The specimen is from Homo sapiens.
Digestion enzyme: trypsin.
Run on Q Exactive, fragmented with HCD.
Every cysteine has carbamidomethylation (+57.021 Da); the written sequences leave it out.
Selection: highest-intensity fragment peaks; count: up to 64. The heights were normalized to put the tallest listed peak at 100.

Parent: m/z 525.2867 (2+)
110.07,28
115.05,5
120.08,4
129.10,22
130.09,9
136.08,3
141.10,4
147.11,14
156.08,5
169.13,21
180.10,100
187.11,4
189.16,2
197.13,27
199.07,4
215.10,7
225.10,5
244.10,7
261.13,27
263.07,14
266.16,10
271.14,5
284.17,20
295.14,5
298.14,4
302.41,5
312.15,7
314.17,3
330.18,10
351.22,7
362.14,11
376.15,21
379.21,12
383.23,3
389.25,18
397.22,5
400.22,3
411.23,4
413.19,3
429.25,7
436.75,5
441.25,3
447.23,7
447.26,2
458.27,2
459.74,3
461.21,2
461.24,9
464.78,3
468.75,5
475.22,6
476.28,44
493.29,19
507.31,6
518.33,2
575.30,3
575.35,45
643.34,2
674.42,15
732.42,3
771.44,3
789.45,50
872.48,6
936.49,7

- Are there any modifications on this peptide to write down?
  Yes, the peptide carries oxidation on M2 and a diglycine remnant of ubiquitin on K7.

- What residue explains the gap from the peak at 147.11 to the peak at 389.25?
  The two peaks differ by 242.14; this matches lysine (K) with a diglycine remnant of ubiquitin, residue mass 242.14.

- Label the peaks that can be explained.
    129.10 y1-H2O
  130.09 y1-NH3
  147.11 y1
  197.13 b2-CH4SO
  261.13 b2
  314.17 int DVV
  362.14 int M(+15.99)DV
  376.15 b3
  389.25 y2
  411.23 int VSK(+114.04)-H2O
  429.25 int VSK(+114.04)
  436.75 y7-CH4SO^2
  447.23 a4
  458.27 y3-H2O
  459.74 y7-H2O^2
  461.21 int M(+15.99)DVV
  468.75 y7^2
  475.22 b4
  476.28 y3
  493.29 precursor-CH4SO^2
  575.35 y4
  674.42 y5
  771.44 y6-H2O
  789.45 y6
  872.48 y7-CH4SO
  936.49 y7

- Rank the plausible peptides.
  LM(+15.99)DVVSK(+114.04)K
Estimated confidence: near certain, 99%
Next best: nothing close